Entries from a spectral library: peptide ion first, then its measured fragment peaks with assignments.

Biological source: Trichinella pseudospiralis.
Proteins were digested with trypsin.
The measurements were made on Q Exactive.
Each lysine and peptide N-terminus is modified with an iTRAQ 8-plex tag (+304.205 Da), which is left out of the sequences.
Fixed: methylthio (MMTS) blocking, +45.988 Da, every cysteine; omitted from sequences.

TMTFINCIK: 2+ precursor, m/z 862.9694
-----
(102.055 : 4)
(110.072 : 6)
(141.093 : 19)
(141.102 : 15)
(143.100 : 19)
(145.100 : 21)
(145.109 : 13)
(147.108 : 19)
(159.104 : 6)
(161.111 : 5)
(165.118 : 7)
(201.183 : 100)
(203.183 : 35)
(204.086 : 6)
(205.189 : 7)
(219.193 : 40)
(221.194 : 33)
(223.199 : 7)
(305.209 : 24) = intact tag
(362.226 : 6)
(388.248 : 31)
(406.258 : 33) = b1
(451.314 : 58) = y1
(509.300 : 7) = a2
(519.283 : 7) = b2-H2O
(537.297 : 21) = b2
(620.330 : 7) = b3-H2O
(638.343 : 25) = b3
(713.395 : 8) = y3
(757.411 : 9)
(767.400 : 7) = b4-H2O
(785.413 : 41) = b4
(827.432 : 8) = y4
(898.491 : 25) = b5
(1012.544 : 27) = b6
(1161.512 : 10)
(1420.729 : 39)
-----
Estimated probability: 0.99

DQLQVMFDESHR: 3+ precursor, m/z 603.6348
-----
(101.071 : 38) = imm. Q
(104.053 : 14) = imm. M
(110.071 : 31) = imm. H
(129.066 : 3)
(136.075 : 37)
(141.102 : 4)
(143.100 : 3)
(145.110 : 7)
(149.116 : 3)
(153.109 : 14)
(158.092 : 4) = y1-NH3
(175.119 : 35) = y1
(183.112 : 8)
(201.183 : 19)
(203.122 : 3)
(203.183 : 11)
(205.190 : 3)
(219.192 : 20)
(221.194 : 4)
(225.098 : 3) = int(SH)
(242.148 : 5) = int(QL)
(244.091 : 4)
(251.120 : 9)
(252.144 : 4)
(274.651 : 9)
(295.151 : 4) = y2-NH3
(299.677 : 4)
(305.211 : 13) = intact tag
(312.179 : 3) = y2
(322.236 : 4)
(331.193 : 11)
(336.132 : 3)
(363.102 : 3)
(382.184 : 4) = y3-NH3
(399.211 : 19) = y3
(419.235 : 3)
(420.237 : 66) = b1
(433.267 : 8)
(437.263 : 17)
(451.314 : 25)
(520.301 : 11) = a2
(528.253 : 31) = y4
(547.295 : 9)
(548.296 : 100) = b2
(552.361 : 13)
(582.266 : 4)
(626.252 : 3) = y5-NH3
(633.384 : 9) = a3
(643.277 : 22) = y5
(661.379 : 33) = b3
(662.390 : 5)
(678.409 : 8)
(713.303 : 5)
(773.332 : 3) = y6-NH3
(789.442 : 36) = b4
(790.332 : 30)
(790.463 : 3)
(791.349 : 12)
(796.340 : 8)
(814.352 : 4)
(888.508 : 8) = b5
(921.383 : 35) = y7
(971.810 : 8)
(1020.454 : 20) = y8
-----
Estimated probability: 0.99

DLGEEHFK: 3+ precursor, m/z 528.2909
-----
(102.055 : 11) = imm. E
(110.071 : 100) = imm. H
(129.102 : 2)
(133.089 : 5)
(141.093 : 9)
(143.102 : 6)
(145.100 : 7)
(147.109 : 7)
(159.103 : 7)
(163.110 : 6)
(187.070 : 2) = int(GE)
(201.176 : 14)
(203.183 : 19)
(219.187 : 9)
(221.103 : 7)
(221.193 : 12)
(249.097 : 7)
(250.149 : 6)
(267.108 : 7)
(285.133 : 5) = int(HF)
(305.207 : 5) = intact tag
(322.233 : 2)
(368.221 : 8) = y3(2+)
(419.228 : 2)
(420.232 : 35) = b1
(451.311 : 26) = y1
(479.247 : 3)
(493.242 : 6) = b6(2+)
(505.323 : 2) = a2
(533.315 : 9) = b2
(572.324 : 2) = b3-H2O
(582.814 : 2)
(589.350 : 2)
(590.337 : 14) = b3
(598.379 : 23) = y2
(691.380 : 5) = a4
(719.379 : 26) = b4
(735.439 : 3) = y3
(738.486 : 2)
(820.427 : 7) = a5
(848.424 : 28) = b5
-----
Estimated probability: 0.99

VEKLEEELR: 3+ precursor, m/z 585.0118
-----
(101.071 : 7)
(102.055 : 20) = imm. E
(110.071 : 26)
(112.087 : 8) = imm. R-NH3
(129.102 : 8)
(136.076 : 47)
(141.092 : 39)
(141.102 : 6)
(143.100 : 12)
(145.100 : 45)
(145.110 : 7)
(147.109 : 47)
(153.109 : 22)
(158.080 : 11)
(158.092 : 22) = y1-NH3
(159.092 : 8)
(159.104 : 21)
(160.088 : 10)
(161.110 : 11)
(162.094 : 27)
(163.097 : 39)
(163.111 : 26)
(166.101 : 39)
(175.118 : 81) = y1
(187.144 : 7)
(201.183 : 100)
(203.183 : 62)
(205.189 : 9)
(215.138 : 9)
(219.192 : 48)
(221.193 : 42)
(223.201 : 8)
(241.081 : 7)
(259.092 : 20)
(288.203 : 84) = y2
(304.160 : 38)
(305.207 : 36)
(323.217 : 20)
(361.188 : 7)
(404.276 : 40) = b1
(417.241 : 8) = y3
(418.289 : 11)
(434.252 : 22)
(451.313 : 39)
(468.272 : 8)
(482.238 : 38)
(483.309 : 19) = b3(2+)
(533.319 : 24) = b2
(539.848 : 10) = b4(2+)
(546.285 : 12) = y4
(563.299 : 39)
(719.422 : 8)
(724.915 : 56) = b7-NH3(2+)
(733.418 : 11) = b7(2+)
(767.919 : 13)
(788.411 : 20) = y6
(794.951 : 22)
(795.437 : 10)
(796.957 : 23)
(803.955 : 22)
(805.968 : 26)
(1144.602 : 11)
(1230.634 : 8)
-----
Estimated probability: 0.99